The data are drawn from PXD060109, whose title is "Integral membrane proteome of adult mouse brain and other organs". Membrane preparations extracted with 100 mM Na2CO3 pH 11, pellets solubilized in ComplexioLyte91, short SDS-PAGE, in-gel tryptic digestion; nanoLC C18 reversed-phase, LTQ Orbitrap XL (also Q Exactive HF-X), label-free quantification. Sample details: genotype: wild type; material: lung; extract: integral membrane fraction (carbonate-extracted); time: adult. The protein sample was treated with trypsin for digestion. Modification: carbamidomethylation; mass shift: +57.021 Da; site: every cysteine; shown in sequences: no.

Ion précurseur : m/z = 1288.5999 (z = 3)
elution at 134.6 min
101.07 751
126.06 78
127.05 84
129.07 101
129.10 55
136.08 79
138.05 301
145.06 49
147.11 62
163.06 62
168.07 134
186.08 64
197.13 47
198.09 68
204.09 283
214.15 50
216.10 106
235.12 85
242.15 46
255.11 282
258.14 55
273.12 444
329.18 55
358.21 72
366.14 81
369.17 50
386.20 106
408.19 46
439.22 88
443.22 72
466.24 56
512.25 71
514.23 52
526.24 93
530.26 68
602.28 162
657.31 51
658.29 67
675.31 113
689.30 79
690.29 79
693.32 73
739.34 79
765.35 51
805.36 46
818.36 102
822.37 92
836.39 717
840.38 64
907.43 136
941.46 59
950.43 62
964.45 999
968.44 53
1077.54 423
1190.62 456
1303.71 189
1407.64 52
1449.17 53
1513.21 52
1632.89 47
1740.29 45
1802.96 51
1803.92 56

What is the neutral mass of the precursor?
Applying (m/z − 1.00728) × 3 yields 3862.778 Da.

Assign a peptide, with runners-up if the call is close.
{"GSQIGSYFGASLCSVDMDADGNTNLILIGAPHYYEK": "99%"}

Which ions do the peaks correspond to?
101.07 [immonium Q], 127.05 [b2-H2O], 129.07 [internal-GA], 129.10 [y1-H2O], 136.08 [immonium Y], 145.06 [b2], 147.11 [y1], 198.09 [internal-SQ-H2O], 214.15 [internal-QI-CO], 216.10 [internal-SQ], 235.12 [internal-PH], 242.15 [internal-QI], 255.11 [b3-H2O], 258.14 [y2-H2O], 273.12 [b3], 329.18 [internal-SQI], 358.21 [a4], 369.17 [b4-NH3], 386.20 [b4], 439.22 [y3], 443.22 [b5], 512.25 [b6-H2O], 530.26 [b6], 602.28 [y4], 675.31 [b7-H2O], 690.29 [internal-PHYYE], 693.32 [b7], 739.34 [y5], 822.37 [b8-H2O], 836.39 [y6], 840.38 [b8], 907.43 [y7], 950.43 [b10-H2O], 964.45 [y8], 968.44 [b10], 1077.54 [y9], 1190.62 [y10], 1303.71 [y11]

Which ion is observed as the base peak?
At m/z 964.45: y8, corresponding to the last 8 residues (GAPHYYEK), charge 1+.

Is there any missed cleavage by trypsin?
There are none.

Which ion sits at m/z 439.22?
The ion y3 gives the peak at m/z 439.22; it corresponds to the last 3 residues (YEK), charge 1+.